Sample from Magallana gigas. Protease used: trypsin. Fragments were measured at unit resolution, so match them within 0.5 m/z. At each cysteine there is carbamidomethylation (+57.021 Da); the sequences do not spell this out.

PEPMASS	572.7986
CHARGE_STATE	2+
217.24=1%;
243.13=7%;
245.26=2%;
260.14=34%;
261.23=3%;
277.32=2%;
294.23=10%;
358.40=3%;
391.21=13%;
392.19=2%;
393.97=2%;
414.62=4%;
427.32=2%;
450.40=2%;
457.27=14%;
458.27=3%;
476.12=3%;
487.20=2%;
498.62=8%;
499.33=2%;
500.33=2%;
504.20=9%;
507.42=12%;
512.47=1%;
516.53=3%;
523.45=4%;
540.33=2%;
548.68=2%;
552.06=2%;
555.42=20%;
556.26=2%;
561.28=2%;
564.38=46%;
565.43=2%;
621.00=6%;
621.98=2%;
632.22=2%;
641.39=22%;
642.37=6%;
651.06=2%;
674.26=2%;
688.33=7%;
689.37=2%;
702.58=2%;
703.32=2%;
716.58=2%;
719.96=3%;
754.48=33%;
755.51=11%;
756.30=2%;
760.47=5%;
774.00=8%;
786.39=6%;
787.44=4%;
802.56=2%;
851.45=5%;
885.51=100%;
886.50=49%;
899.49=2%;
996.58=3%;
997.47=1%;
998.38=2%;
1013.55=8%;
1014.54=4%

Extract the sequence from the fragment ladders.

Charge 2+ and m/z 572.7986 put the neutral mass of the precursor at 1143.583 Da.

The y ladder begins at 19.018 (water plus a proton) and is read from the C-terminus:
y2 294.23: +275.21 = possibly C(+57.02) + D, or F + K/Q, or K/Q + M(+15.99) (order not shown)
y3 457.27: +163.04 = Y
y5 641.39: +184.12 = possibly A + L/I, or P + S (order not shown)
y6 754.48: +113.09 = L/I
y7 885.51: +131.03 = M
y8 1013.55: +128.04 = K/Q
MH+ exceeds the last y ion by 131.04, corresponding to M

b series, N-terminal end first, starting from the mass of a proton (1.007):
b2 260.14: +259.13 = possibly C(+57.02) + V, or K/Q + M (order not shown)
b3 391.21: +131.07 = M
b4 504.20: +112.99 = L/I
b6 688.33: +184.13 = possibly A + L/I, or P + S (order not shown)
b7 851.45: +163.12 = Y
b8 998.38: +146.93 = F
MH+ less water exceeds the last b ion by 128.20, corresponding to K/Q

Result: M(K/Q)ML<184.13>YF(K/Q), incomplete where a mass is shown. I and L are not distinguished.

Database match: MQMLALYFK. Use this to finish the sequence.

AL weighs 184.121, for the gap of 184.13.
Calculated mass 1143.582 Da; observed 1143.583 Da.

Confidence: secure
Annotation: 243.13 b2-NH3, 260.14 b2, 294.23 y2, 391.21 b3, 392.19 b3 iso1, 457.27 y3, 458.27 y3 iso1, 504.20 b4, 507.42 y8^2+, 641.39 y5, 642.37 y5 iso1, 688.33 b6, 689.37 b6 iso1, 754.48 y6, 755.51 y6 iso1, 851.45 b7, 885.51 y7, 886.50 y7 iso1, 996.58 y8-NH3, 997.47 y8-NH3 iso1, 998.38 b8, 1013.55 y8, 1014.54 y8 iso1